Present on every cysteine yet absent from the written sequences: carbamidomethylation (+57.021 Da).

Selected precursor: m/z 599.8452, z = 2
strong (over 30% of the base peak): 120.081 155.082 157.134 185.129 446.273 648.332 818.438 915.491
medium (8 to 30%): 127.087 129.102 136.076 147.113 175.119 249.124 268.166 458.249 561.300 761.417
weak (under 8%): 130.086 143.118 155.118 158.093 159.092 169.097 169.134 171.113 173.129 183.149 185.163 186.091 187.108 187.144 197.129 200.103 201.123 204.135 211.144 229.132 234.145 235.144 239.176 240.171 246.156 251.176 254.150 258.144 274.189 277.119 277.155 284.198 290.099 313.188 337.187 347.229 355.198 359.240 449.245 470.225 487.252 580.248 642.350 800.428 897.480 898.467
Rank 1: LAVPGISDSLAR
Assignment confidence: very strong, 99%
Modifications: none | Formula: C52H91N15O17 | Calculated monoisotopic mass: 1197.6717 Da | Precursor error: +3.4 ppm | From protein: ABC transporter, ATP-binding/permease protein (TDE_2782, Q73IZ5) | Protein positions: 450-461 | Order not fixed by the main ion series: L1-A2
Ion assignments:
| m/z | ion |
|---|---|
| 127.087 | internal PG-CO |
| 143.118 | internal AV-CO |
| 155.082 | internal PG |
| 157.134 | a2 |
| 158.093 | y1-NH3 |
| 169.134 | internal VP-CO |
| 171.113 | internal AV |
| 173.129 | internal IS-CO |
| 175.119 | y1 |
| 185.129 | b2 |
| 197.129 | internal VP |
| 201.123 | internal IS |
| 229.132 | y2-NH3 |
| 246.156 | y2 |
| 254.150 | internal VPG |
| 258.144 | internal GIS |
| 268.166 | internal AVP |
| 284.198 | b3 |
| 290.099 | internal SDS |
| 355.198 | internal PGIS |
| 359.240 | y3 |
| 446.273 | y4 |
| 449.245 | y9-H2O++ |
| 458.249 | y9++ |
| 470.225 | internal PGISD |
| 561.300 | y5 |
| 648.332 | y6 |
| 761.417 | y7 |
| 800.428 | y8-H2O |
| 818.438 | y8 |
| 897.480 | y9-H2O |
| 898.467 | y9-NH3 |
| 915.491 | y9 |

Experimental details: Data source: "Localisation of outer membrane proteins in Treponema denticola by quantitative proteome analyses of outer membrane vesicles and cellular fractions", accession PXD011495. Material from Treponema denticola ATCC 35405 was analysed. Recorded for this sample: strain: ATCC 35405. The proteins underwent trypsin digestion. Setup: Q Exactive, HCD.